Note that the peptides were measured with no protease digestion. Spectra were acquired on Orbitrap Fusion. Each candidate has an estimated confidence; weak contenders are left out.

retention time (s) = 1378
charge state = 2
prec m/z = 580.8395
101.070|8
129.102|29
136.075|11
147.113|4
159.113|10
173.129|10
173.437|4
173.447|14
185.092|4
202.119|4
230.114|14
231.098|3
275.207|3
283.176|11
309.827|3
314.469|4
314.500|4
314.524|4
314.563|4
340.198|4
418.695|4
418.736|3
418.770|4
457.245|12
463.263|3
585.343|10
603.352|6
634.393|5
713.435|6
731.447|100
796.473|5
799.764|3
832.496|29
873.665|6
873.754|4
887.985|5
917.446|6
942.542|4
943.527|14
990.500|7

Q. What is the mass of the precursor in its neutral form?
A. 1159.664 Da, from (m/z − 1.00728) × 2.

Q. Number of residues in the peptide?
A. Its length is 10 residues.

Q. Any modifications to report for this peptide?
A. Modifications to report: none.

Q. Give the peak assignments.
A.
m/z 147.113: y1
m/z 275.207: y2
m/z 634.393: y5
m/z 731.447: y6
m/z 832.496: y7
m/z 129.102: y1-H2O
m/z 942.542: y8-H2O
m/z 943.527: y8-NH3
m/z 173.129: a2
m/z 202.119: internal TQ-CO
m/z 230.114: internal TQ
m/z 457.245: internal PPYV
m/z 585.343: internal PPYVK
m/z 101.070: immonium Q
m/z 136.075: immonium Y

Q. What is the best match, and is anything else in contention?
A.
#1 VTQTPPYVKK (very strong, 99%)

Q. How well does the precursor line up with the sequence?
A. The mass error is +3.7 ppm, as the calculated m/z is 580.8373.

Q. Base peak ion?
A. m/z 731.447 represents y6, namely the last 6 residues (PPYVKK), charge 1+.

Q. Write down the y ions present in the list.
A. y1, y2, y5, y6 and y7.

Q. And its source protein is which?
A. La-related protein 1B (LARP1B, Q659C4), residues 451 to 460.